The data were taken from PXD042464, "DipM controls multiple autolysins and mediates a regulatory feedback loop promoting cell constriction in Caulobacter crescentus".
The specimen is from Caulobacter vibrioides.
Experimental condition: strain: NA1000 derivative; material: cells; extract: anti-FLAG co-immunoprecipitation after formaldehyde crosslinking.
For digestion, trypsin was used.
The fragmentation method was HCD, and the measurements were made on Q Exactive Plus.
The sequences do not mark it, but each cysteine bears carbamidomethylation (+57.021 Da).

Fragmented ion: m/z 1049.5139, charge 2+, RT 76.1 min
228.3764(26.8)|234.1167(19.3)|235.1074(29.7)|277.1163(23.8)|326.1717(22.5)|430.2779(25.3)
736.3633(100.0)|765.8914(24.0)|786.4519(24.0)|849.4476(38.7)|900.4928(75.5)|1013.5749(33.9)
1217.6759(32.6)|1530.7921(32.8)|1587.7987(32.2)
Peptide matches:
- SFFEGPESGFINGALDAIAR | good, 90%
Monoisotopic mass: 2097.0167 Da | Bonds covered: 8 of 19 | Order taken from the database: S1-F2, F3-E4, P6-S8, G9-F10, G13-D16, A17-R20
Assignments: 235.11 [b_2], 277.12 [int FE], 430.28 [y_4], 765.89 [y_15^2], 786.45 [y_8], 900.49 [y_9], 1013.57 [y_10], 1217.68 [y_12], 1530.79 [y_15], 1587.80 [y_16]